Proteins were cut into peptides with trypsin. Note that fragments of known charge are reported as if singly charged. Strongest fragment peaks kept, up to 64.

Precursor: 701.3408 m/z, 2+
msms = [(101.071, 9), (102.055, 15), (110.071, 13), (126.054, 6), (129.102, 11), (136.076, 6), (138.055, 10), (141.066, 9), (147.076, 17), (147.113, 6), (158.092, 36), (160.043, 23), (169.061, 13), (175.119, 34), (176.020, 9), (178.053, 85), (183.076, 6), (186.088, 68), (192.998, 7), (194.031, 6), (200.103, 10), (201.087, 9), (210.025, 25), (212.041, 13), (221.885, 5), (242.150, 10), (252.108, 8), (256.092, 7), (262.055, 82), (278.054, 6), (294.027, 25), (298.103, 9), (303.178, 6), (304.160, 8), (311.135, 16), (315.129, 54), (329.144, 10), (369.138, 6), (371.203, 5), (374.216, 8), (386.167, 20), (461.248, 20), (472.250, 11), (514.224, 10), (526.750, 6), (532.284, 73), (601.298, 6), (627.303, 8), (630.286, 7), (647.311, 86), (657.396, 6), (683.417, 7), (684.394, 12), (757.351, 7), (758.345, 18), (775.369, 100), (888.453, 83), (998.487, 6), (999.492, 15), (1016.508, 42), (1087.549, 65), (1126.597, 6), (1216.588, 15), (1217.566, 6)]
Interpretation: NAEAQLQN[Deamidated]ASAQR
Posterior probability: 99%
Mass error: +1.9 ppm
Intensity explained: 65%
Neutral mass: 1400.667 Da
Order not fixed by the main ion series: N1-A2
Peak annotations: {"101.071": "immonium Q", "102.055": "immonium E", "158.092": "a2", "169.061": "b2-NH3", "175.119": "y1", "183.076": "internal-AE-H2O", "186.088": "b2", "200.103": "internal-AQ", "201.087": "internal-AE", "242.150": "internal-QL", "298.103": "b3-NH3", "303.178": "y2", "311.135": "internal-EAQ-H2O", "315.129": "b3", "329.144": "internal-EAQ", "369.138": "b4-NH3", "374.216": "y3", "386.167": "b4", "461.248": "y4", "514.224": "b5", "532.284": "y5", "630.286": "y6-NH3", "647.311": "y6", "757.351": "y7-H2O", "758.345": "y7-NH3", "775.369": "y7", "888.453": "y8", "999.492": "y9-NH3", "1016.508": "y9", "1087.549": "y10", "1216.588": "y11"}